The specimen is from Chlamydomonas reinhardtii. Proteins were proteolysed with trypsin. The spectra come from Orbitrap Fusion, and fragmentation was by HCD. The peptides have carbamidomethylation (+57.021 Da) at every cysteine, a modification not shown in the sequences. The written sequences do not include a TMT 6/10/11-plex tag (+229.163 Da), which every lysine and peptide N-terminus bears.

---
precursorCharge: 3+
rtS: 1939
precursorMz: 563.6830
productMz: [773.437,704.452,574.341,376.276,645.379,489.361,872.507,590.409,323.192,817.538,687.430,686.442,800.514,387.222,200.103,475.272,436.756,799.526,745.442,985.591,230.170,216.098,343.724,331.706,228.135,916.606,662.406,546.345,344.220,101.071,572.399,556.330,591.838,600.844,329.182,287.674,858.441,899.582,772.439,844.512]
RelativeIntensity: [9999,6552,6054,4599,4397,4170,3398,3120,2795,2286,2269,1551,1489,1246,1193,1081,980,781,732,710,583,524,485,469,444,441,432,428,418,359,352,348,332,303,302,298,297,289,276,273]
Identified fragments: y1 +K 376.28, y2 +L 489.36, y3 +T 590.41, y4 +N 704.45, y5 +L 817.54, y6 +V 916.61, b3 +ASS 475.27, b4 +V 574.34, b5 +A 645.38, b6 +Q 773.44, b7 +V 872.51, b8 +L 985.59, y3-H2O 572.40, y4-H2O 686.44, y4-NH3 687.43, y4-H2O(2+) 343.72, y4-NH3(2+) 344.22, y5-H2O 799.53, y5-NH3 800.51, y6-NH3 899.58, b4-H2O 556.33, a4 546.35, a6 745.44, a7 844.51, int(AQ) 200.10, int(NT) 216.10, int(QV) 228.14, int(LNT) 329.18, immonium Q 101.07, tag ion 230.17
Rank 1: ASSVAQVLNTLK, high
Mods: only the fixed ones | Calculated monoisotopic mass: 1688.0238 Da | Precursor error: +2.0 ppm | Share of listed intensity explained: 89% | Bonds covered: 9 of 11 | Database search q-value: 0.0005